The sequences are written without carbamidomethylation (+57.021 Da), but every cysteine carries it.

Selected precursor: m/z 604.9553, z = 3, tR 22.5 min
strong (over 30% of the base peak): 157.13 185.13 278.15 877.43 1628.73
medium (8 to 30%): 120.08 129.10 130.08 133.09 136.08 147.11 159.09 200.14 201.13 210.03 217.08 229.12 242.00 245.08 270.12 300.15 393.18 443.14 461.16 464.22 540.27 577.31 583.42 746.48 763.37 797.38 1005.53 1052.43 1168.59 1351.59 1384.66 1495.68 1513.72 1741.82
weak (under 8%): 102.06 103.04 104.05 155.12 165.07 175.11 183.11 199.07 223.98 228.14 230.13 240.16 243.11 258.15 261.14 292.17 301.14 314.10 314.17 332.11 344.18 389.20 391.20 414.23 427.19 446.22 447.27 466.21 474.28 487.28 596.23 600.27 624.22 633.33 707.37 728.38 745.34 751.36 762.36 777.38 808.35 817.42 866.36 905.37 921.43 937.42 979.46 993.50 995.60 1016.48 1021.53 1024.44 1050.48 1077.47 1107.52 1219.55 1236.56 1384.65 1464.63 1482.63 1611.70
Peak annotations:
y1 +K 147.11
y2 +M 278.15
y3 +D 393.18
y4 +A 464.22
y5 +L 577.31
y6 +W 763.37
y7 +N 877.43
y8 +K 1005.53
y9 +Y 1168.59
y11 +SE 1384.65
y12 +E 1513.72
y13 +D 1628.73
y14 +L 1741.82
b2 +AL 185.13
b3 +D 300.15
b7 808.35
b9 +KN 1050.48
b10 +W 1236.56
y1-H2O 129.10
y12-H2O 1495.68
y13-NH3 1611.70
b10-NH3 1219.55
a2 157.13
internal ES-H2O 199.07
internal ES 217.08
internal LD 229.12
internal DE 245.08
internal YK 292.17
internal DESE 461.16
immonium E 102.06
immonium M 104.05
immonium Y 136.08
immonium W 159.09
Possible sequences:
1. ALDESEYKNWLADMK, almost certain, 99%
Elemental formula: C80H121N19O27S
Matched intensity: 58%
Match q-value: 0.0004
Measured neutral mass: 1811.844 Da

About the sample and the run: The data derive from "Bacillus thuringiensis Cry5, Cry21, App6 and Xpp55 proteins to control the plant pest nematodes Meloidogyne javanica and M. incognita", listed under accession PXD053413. Organism(s): Bacillus thuringiensis. Digestion was done with trypsin. Instrument used: TripleTOF 6600.